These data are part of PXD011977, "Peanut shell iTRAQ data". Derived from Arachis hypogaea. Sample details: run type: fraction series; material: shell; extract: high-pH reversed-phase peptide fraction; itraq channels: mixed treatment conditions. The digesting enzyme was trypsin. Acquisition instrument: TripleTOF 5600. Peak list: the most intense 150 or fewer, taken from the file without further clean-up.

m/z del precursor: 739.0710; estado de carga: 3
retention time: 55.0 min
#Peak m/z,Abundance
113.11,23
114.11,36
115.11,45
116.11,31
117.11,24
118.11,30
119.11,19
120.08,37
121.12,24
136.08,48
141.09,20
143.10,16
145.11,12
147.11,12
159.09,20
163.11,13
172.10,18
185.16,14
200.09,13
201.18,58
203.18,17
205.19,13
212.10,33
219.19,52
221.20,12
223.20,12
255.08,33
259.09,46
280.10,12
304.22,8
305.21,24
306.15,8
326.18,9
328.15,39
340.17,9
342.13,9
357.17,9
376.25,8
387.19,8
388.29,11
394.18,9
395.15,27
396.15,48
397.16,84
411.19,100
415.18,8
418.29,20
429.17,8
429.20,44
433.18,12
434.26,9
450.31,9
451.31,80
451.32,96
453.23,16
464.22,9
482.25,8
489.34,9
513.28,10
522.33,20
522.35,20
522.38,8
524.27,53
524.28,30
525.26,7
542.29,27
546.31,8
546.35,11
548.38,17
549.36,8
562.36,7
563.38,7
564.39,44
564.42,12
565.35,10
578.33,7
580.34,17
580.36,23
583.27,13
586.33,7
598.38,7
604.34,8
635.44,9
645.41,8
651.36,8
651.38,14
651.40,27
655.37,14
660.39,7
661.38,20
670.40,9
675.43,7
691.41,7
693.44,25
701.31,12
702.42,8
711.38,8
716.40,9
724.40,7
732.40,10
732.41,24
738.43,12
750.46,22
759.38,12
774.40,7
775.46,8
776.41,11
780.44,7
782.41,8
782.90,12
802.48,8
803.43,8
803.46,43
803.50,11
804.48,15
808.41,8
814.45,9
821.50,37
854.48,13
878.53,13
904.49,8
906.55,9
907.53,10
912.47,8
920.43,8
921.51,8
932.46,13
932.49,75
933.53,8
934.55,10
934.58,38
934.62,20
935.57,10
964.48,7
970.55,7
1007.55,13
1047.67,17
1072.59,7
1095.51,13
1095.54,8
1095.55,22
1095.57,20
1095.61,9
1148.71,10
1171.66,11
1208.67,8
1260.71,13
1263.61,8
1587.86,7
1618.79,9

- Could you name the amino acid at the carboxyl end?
  K (lysine).

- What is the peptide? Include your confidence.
  [iTRAQ8plex]-LQDAAEYIENLAEK[iTRAQ8plex]
Confidence: 0.99

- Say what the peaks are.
  reporter 113.11 | reporter 114.11 | reporter 115.11 | reporter 116.11 | reporter 117.11 | reporter 118.11 | reporter 119.11 | reporter 121.12 | Y immonium 136.08 | internal IEN 357.17 | b1+ 418.29 | y1+ 451.32 | b2+ 546.35 | y2+ 580.36 | y3+ 651.40 | b3+ 661.38 | b4+ 732.41 | a5+ 775.46 | b5+ 803.46 | y5+ 878.53 | a6+ 904.49 | b6+ 932.49 | y6+ 1007.55 | b7+ 1095.55 | b12-NH3+ 1618.79

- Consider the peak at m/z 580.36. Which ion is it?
  At m/z 580.36 the ion is y2+, which denotes the last 2 residues (EK), charge 1+.

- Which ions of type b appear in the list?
  b1, b2, b3, b4, b5, b6 and b7.

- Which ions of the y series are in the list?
  y1, y2, y3, y5 and y6.